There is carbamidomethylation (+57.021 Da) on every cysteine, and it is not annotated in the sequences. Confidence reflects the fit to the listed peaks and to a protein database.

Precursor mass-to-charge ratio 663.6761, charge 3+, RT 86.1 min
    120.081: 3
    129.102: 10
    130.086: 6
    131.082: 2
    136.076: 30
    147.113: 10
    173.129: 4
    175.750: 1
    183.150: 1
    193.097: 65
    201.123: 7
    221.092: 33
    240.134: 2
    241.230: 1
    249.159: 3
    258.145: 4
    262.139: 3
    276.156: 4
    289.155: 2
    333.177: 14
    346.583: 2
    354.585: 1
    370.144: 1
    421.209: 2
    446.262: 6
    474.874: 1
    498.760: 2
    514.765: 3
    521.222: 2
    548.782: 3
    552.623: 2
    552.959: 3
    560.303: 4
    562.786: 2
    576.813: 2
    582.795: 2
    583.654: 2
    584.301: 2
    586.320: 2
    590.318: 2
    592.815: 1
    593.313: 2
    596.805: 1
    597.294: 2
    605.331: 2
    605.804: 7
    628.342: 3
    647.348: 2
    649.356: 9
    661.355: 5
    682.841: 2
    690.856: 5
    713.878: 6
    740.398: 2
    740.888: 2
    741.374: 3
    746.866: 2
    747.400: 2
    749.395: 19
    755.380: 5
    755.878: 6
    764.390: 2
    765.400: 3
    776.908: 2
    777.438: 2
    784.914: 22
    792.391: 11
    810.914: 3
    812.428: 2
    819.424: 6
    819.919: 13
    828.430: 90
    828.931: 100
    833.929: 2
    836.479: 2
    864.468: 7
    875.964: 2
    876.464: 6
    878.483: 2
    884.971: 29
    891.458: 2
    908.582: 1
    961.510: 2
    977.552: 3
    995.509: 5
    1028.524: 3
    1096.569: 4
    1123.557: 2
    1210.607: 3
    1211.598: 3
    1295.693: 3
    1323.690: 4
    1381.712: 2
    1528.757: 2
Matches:
#1 GYISAAELRHVMTNLGEK	near certain
Modified residues: none
Theoretical neutral mass: 1988.0149 Da
Matched intensity: 80%
Cleavages seen: 16 of 17
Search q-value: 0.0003
Observed mass: 1988.006 Da
Termini: one end was not made by the enzyme
Order taken from the database: G1-Y2
Ion assignments: 129.102 [y1-H2O+] | 130.086 [y1-NH3+] | 136.076 [imm(Y)] | 147.113 [y1+] | 173.129 [internal IS-CO] | 193.097 [a2+] | 201.123 [internal IS] | 221.092 [b2+] | 258.145 [y2-H2O+] | 276.156 [y2+] | 333.177 [y3+] | 421.209 [b4+] | 446.262 [y4+] | 514.765 [y9++] | 552.623 [y15+++] | 552.959 [y15+++ isotope] | 560.303 [y5+] | 584.301 [y10-NH3++] | 590.318 [b11-H2O++] | 592.815 [y10++] | 593.313 [y10++ isotope] | 649.356 [y11++] | 661.355 [y6+] | 713.878 [y12++] | 740.398 [y13-H2O++] | 740.888 [y13-NH3++] | 749.395 [y13++] | 784.914 [y14++] | 792.391 [y7+] | 819.424 [y15-H2O++] | 819.919 [b15-H2O++] | 828.430 [y15++] | 828.931 [b15++] | 875.964 [y16-H2O++] | 876.464 [y16-NH3++] | 884.971 [y16++] | 891.458 [y8+] | 961.510 [b9+] | 1028.524 [y9+]

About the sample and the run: Digestion was done with trypsin. The instrument in this experiment was Orbitrap Exploris 480; ions were fragmented by HCD.